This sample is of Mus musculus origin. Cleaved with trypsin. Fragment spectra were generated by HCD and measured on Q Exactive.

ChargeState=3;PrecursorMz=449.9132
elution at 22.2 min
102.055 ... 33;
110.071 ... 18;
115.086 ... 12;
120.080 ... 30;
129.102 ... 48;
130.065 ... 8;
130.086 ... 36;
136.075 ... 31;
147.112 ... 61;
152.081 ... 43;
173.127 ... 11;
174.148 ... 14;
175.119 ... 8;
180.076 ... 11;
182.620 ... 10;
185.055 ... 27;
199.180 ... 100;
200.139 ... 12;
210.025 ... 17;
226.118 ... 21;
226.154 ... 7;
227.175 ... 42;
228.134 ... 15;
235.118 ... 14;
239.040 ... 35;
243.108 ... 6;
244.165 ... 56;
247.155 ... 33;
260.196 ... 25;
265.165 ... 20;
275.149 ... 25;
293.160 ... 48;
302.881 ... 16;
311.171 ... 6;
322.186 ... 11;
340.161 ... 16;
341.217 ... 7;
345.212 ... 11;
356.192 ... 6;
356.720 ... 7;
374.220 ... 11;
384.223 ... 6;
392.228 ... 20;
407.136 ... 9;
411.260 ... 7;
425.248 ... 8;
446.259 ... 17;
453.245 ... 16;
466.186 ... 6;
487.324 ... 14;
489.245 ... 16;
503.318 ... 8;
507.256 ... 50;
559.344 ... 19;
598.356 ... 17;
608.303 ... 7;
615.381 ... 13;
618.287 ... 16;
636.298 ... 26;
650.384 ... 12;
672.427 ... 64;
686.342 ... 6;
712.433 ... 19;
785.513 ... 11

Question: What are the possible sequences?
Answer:
* (+42.01)-HLVDEPQNLIK (0.85)

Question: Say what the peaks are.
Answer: y1 147.11 | y2 260.20 | y4 487.32 | y4^2 244.17 | y5 615.38 | y6 712.43 | y6^2 356.72 | b1 180.08 | b2 293.16 | b3 392.23 | b4 507.26 | b5 636.30 | y1-H2O 129.10 | y1-NH3 130.09 | y5-NH3 598.36 | b2-H2O 275.15 | b3-H2O 374.22 | b4-H2O 489.25 | b5-H2O 618.29 | a1 152.08 | a2 265.17 | a5 608.30 | internal LI-CO 199.18 | internal NL-CO 200.14 | internal PQ 226.12 | internal LI 227.18 | internal NL 228.13 | internal QN 243.11 | internal PQN 340.16 | internal NLI 341.22 | internal QNL 356.19 | internal PQNL 453.25 | imm(E) 102.06 | imm(H) 110.07

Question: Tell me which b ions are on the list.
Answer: b1, b2, b3, b4 and b5.